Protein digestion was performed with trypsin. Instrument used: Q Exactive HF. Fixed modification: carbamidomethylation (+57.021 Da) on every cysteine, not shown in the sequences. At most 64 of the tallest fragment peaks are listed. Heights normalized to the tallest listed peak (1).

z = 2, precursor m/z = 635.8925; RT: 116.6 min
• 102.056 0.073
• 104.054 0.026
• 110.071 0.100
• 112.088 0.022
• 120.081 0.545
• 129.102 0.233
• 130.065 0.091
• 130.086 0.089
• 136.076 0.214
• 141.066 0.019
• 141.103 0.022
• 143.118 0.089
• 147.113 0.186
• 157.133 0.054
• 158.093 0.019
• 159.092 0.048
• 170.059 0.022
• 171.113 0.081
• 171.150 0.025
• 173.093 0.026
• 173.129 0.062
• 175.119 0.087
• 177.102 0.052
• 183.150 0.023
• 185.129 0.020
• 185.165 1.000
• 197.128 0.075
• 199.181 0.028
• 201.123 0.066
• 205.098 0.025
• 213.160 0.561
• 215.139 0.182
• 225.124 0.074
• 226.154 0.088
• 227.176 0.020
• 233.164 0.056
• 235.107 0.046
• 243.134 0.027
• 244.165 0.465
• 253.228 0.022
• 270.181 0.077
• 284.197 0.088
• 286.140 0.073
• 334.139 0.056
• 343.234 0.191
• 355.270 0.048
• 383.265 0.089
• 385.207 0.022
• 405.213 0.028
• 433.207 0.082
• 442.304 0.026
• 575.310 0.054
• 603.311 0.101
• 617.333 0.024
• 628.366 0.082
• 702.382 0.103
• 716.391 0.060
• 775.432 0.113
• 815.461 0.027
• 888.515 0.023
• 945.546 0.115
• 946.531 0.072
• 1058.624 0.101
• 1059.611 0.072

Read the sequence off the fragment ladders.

The 2+ precursor at m/z 635.8925 corresponds to a neutral mass of 1269.770 Da.

Starting from water plus a proton (19.018), the y series reads from the C-terminus:
y1 147.113: +128.095 = K
y2 244.165: +97.052 = P
y3 343.234: +99.069 = V
y4 442.304: +99.070 = V
y? 628.366: +186.062 = a mass that would fit W, or A + D, or E + G
y? 775.432: +147.066 = F
y? 888.515: +113.083 = L/I
y? 945.546: +57.031 = G
y? 1058.624: +113.078 = L/I
From the last y ion to the whole peptide (MH+): 212.15 = a mass that would fit L/I + V

The b ladder begins at 1.007 (a proton) and is read from the N-terminus:
b2 213.160: +212.153 = a mass that would fit L/I + V
b4 383.265: +170.105 = a mass that would fit A + V, or G + L/I

Together the steps give [212.153 Da]LGLF[186.062 Da]VVPK, with each open stretch written as its mass. Mass does not tell L from I, so L stands for either.

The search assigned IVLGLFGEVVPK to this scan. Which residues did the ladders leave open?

The gap of 212.153 is IV, calculated 212.152.
The gap of 186.062 is GE, calculated 186.064.
The whole peptide comes to 1269.770 Da, against 1269.770 measured.

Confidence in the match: very strong
Peak assignments: 102.056 immonium E, 120.081 immonium F, 129.102 y1-H2O, 130.086 y1-NH3, 143.118 internal LG-CO, 147.113 y1, 171.113 internal LG, 177.102 internal FG-CO, 185.165 a2, 197.128 internal VP, 205.098 internal FG, 213.160 b2, 226.154 y2-H2O, 244.165 y2, 270.181 internal VLG, 284.197 internal LGL, 286.140 internal GEV, 334.139 internal FGE, 343.234 y3, 355.270 a4, 383.265 b4, 385.207 internal GEVV, 433.207 internal FGEV, 442.304 y4, 628.366 y6, 775.432 y7, 888.515 y8, 945.546 y9, 1058.624 y10